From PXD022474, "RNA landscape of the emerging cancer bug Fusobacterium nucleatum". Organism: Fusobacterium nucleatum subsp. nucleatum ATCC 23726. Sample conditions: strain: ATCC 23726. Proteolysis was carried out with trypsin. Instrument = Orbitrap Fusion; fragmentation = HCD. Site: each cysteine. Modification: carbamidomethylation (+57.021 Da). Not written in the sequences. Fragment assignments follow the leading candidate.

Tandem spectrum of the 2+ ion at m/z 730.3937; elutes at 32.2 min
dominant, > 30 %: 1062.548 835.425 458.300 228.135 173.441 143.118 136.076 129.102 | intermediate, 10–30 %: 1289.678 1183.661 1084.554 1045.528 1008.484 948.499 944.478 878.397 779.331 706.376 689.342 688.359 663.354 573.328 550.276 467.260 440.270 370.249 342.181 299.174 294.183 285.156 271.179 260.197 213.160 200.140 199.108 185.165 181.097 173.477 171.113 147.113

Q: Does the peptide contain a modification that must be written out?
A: Modifications to report: none.

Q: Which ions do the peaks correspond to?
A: 147.113 = y1 | 260.197 = y2 | 458.300 = y4 | 573.328 = y5 | 688.359 = y6 | 835.425 = y7 | 948.499 = y8 | 1062.548 = y9 | 1289.678 = y12 | 171.113 = b2 | 228.135 = b3 | 285.156 = b4 | 129.102 = y1-H2O | 1045.528 = y9-NH3 | 143.118 = a2 | 200.140 = a3 | 181.097 = PT-H2O internal | 199.108 = PT internal | 299.174 = AGGI internal | 342.181 = GGIN internal

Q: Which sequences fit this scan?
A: {"VAGGINIFDDPTIK": "99%"}

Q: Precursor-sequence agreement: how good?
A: theoretical_mz=730.3932; error=+0.7 ppm.

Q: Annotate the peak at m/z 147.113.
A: Identity of m/z 147.113: y1 - the last residue (K), charge 1+.